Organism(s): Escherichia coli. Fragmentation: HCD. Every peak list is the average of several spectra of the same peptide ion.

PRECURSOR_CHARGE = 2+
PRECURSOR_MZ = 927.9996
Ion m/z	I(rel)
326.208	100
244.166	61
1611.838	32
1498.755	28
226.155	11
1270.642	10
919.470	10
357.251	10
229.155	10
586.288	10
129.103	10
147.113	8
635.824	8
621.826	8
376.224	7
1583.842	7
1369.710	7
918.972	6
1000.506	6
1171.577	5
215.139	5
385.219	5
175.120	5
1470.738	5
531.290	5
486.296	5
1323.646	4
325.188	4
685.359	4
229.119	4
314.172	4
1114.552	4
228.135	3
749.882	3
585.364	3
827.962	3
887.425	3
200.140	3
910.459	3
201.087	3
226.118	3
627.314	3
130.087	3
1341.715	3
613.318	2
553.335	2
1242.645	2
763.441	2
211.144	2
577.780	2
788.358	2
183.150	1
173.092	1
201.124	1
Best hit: AEETSNRVINGVVELPK [0.99]
Chemical formula: C79H135N23O28 | Matched intensity: 59% | Cleavages seen: 12 of 16 | From protein: Protein YdgH (ydgH, P76177) | Organism: Escherichia coli | Stretches of unproven order: A1-E2, T4-R7
Fragment annotation: 129.103: y1-18; 130.087: y1-17; 147.113: y1; 173.092: a2; 183.150: LP-28 internal; 200.140: IN-28 internal; 201.087: b2; 201.124: VE-28 internal; 211.144: LP internal; 226.155: y2-18; 228.135: IN internal; 229.119: VE internal; 244.166: y2; 357.251: y3; 486.296: y4; 577.780: b11-17^2; 585.364: y5; 586.288: b11^2; 627.314: b12-17^2; 635.824: b12^2; 685.359: b13^2; 749.882: b14^2; 763.441: y14^2; 788.358: b7; 827.962: y15^2; 887.425: b8; 1000.506: b9; 1114.552: b10; 1171.577: b11; 1242.645: a12; 1270.642: b12; 1341.715: a13; 1369.710: b13; 1498.755: b14; 1583.842: a15; 1611.838: b15